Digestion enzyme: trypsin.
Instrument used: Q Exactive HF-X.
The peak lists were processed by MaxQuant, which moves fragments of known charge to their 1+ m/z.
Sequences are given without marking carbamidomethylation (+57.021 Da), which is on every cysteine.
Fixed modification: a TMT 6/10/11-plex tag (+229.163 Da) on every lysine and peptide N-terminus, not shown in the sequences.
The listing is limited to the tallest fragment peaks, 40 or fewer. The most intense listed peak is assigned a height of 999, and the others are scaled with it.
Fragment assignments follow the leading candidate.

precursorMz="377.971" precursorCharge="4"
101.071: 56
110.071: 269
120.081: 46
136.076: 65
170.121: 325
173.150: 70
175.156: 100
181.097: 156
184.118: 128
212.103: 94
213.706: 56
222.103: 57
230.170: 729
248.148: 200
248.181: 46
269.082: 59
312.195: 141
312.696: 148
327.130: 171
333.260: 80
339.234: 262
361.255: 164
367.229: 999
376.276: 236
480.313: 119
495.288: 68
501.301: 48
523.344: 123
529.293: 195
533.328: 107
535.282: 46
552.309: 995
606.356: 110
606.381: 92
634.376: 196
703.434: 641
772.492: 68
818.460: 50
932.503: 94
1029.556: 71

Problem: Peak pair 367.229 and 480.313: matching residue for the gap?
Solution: The separation is 113.084, consistent with leucine or isoleucine (L/I) at residue mass 113.084.

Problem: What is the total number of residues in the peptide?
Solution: 9 residues.

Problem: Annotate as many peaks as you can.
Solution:
m/z 376.276: y1
m/z 523.344: y2
m/z 1029.556: y7
m/z 367.229: b1
m/z 184.118: b1++
m/z 480.313: b2
m/z 339.234: a1
m/z 110.071: imm(H)
m/z 120.081: imm(F)
m/z 136.076: imm(Y)
m/z 230.170: whole tag

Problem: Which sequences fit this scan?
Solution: {"HLYNSAAFK": "probable"}

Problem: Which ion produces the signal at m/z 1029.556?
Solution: mz=1029.556; ion=y7; description=the last 7 residues (YNSAAFK), charge 1+